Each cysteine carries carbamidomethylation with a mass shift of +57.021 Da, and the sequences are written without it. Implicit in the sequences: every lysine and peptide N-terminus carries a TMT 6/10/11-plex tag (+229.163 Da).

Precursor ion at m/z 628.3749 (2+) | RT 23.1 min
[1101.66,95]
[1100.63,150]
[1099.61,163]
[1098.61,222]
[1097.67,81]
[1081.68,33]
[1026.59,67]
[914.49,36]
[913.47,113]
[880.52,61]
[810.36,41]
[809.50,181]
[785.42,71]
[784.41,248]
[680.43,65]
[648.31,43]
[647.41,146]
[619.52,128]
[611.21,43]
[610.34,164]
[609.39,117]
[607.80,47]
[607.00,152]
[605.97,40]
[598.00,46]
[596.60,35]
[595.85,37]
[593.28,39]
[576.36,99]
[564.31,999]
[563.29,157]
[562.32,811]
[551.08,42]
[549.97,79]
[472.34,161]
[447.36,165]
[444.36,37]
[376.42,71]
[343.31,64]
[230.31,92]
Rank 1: LEHAEAK - 99%
Mods: only the fixed ones | Molecular formula: C50[13C]8H96N12[15N]2O16 | Precursor mass error: +1.2 ppm | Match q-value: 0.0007 | Protein match: Golgin subfamily A member 4 (GOLGA4, Q13439) | Location: 1780-1786 | Protein's organism: Homo sapiens | Measured neutral mass: 1254.735 Da
Peak labels:
[1101.66,95] "unassigned"
[1100.63,150] "unassigned"
[1099.61,163] "unassigned"
[1098.61,222] "unassigned"
[1097.67,81] "unassigned"
[1081.68,33] "unassigned"
[1026.59,67] "unassigned"
[914.49,36] "y6 isotope"
[913.47,113] "y6"
[880.52,61] "b6"
[810.36,41] "b5 isotope"
[809.50,181] "b5"
[785.42,71] "y5 isotope"
[784.41,248] "y5"
[680.43,65] "b4"
[648.31,43] "y4 isotope"
[647.41,146] "y4"
[619.52,128] "p-H2O++"
[611.21,43] "unassigned"
[610.34,164] "unassigned"
[609.39,117] "b3"
[607.80,47] "unassigned"
[607.00,152] "unassigned"
[605.97,40] "unassigned"
[598.00,46] "unassigned"
[596.60,35] "unassigned"
[595.85,37] "unassigned"
[593.28,39] "unassigned"
[576.36,99] "y3"
[564.31,999] "unassigned"
[563.29,157] "unassigned"
[562.32,811] "unassigned"
[551.08,42] "unassigned"
[549.97,79] "unassigned"
[472.34,161] "b2"
[447.36,165] "y2"
[444.36,37] "a2"
[376.42,71] "y1"
[343.31,64] "b1"
[230.31,92] "unassigned"

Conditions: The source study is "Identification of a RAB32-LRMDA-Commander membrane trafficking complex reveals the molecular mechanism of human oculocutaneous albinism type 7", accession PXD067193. The biological source of the sample is Homo sapiens. Recorded for this sample: material: GFP-trap pulldown from cultured cells; treatment: GFP-trap pull-down; method: TMT 10plex, high-pH fractionated, SPS-MS3, Proteome Discoverer result file. The peptides come from proteins digested with trypsin. These are CID spectra. Low-resolution MS/MS; allow 0.5 m/z on fragment masses.